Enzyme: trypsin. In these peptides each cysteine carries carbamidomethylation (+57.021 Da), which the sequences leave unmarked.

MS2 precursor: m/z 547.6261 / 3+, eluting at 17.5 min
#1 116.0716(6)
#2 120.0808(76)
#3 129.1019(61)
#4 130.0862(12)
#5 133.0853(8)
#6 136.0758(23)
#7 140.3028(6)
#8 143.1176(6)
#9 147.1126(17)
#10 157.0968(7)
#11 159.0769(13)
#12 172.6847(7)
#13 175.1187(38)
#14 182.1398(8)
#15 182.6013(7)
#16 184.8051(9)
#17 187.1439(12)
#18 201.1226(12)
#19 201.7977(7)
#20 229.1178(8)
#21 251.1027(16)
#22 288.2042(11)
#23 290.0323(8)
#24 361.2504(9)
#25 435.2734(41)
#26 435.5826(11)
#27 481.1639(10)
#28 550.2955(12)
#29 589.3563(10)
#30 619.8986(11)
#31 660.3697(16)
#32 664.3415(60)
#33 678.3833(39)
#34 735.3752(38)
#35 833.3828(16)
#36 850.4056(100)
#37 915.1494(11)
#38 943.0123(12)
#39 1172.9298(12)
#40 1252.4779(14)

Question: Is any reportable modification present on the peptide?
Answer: No modification to report.

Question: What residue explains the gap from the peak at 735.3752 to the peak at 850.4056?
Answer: The peaks are 115.0304 apart, matching aspartate (D) with residue mass 115.0269.

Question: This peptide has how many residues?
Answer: It has 14 residues.

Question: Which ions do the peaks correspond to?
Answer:
y(1)	175.12
y(2)	288.20
y(3)	435.27
y(4)	550.30
y(5)	664.34
y(6)	735.38
y(7)	850.41
b(6)	678.38
y(7)-NH3	833.38
b(6)-H2O	660.37
internal LS	201.12
internal ID	229.12
F immonium	120.08

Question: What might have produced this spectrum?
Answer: KLSFTTIDANDFLR
ID confidence: 99%

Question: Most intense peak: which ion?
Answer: It is y(7) at m/z 850.4056: the last 7 residues (DANDFLR), charge 1+.

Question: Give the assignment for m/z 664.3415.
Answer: The signal at m/z 664.3415 corresponds to y(5), namely the last 5 residues (NDFLR), charge 1+.